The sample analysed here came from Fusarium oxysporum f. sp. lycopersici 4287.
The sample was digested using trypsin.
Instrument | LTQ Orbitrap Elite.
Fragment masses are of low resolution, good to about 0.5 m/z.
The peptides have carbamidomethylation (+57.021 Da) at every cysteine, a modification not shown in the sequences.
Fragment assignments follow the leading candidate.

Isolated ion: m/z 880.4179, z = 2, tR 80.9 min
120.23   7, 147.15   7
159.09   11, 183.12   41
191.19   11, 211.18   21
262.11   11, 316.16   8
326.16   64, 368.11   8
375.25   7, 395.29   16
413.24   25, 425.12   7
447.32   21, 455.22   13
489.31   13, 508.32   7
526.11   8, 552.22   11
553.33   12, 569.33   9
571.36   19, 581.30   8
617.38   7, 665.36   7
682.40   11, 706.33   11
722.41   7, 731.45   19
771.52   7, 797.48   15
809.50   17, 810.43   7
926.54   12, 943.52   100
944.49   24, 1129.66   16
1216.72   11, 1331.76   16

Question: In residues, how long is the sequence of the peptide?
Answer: 15 residues in total.

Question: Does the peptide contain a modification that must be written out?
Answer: No modifications to list.

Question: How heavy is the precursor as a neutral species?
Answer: Take the m/z, subtract 1.00728, multiply what remains by 2, and you get 1758.821 Da.

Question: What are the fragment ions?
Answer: 147.15 y1 +K, 262.11 y2 +D, 375.25 y3 +L, 489.31 y4 +N, 617.38 y5 +Q, 731.45 y6 +N, 943.52 y8 +PD, 1129.66 y9 +W, 1216.72 y10 +S, 1331.76 y11 +D, 771.52 y13^2 +PL, 316.16 b3 +FAP, 926.54 y8-NH3, 526.11 b5-H2O, 191.19 a2, 159.09 imm. W, 944.49 y8 M+1

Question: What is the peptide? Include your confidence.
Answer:
#1 FAPLDSWPDNQNLDK [99%]

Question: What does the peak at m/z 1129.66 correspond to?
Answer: m/z 1129.66 represents y9, namely the last 9 residues (WPDNQNLDK), charge 1+.